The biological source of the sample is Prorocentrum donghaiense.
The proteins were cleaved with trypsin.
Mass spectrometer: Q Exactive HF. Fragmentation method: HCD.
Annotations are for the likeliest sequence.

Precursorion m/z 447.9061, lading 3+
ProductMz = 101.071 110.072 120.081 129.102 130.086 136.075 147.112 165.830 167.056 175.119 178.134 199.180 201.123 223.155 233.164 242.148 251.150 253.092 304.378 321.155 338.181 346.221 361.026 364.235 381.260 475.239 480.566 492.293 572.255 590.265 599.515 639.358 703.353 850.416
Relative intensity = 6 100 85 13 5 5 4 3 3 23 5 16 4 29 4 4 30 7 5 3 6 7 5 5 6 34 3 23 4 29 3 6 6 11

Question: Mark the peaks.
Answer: H immonium = 110.07, F immonium = 120.08, y3 = 475.24, b2 = 251.15, y4 = 590.27, a2 = 223.16, b4 = 492.29, y1 = 175.12, y6 = 850.42, b3-18 = 346.22, int. DH = 253.09, b5 = 639.36, y5 = 703.35, Q immonium = 101.07, y2 = 338.18, Y immonium = 136.08, b3 = 364.24, y4-18 = 572.26, int. LQ = 242.15, y2-17 = 321.16

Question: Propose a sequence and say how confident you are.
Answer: HLLQFIDHYR
Confidence in the match: 99%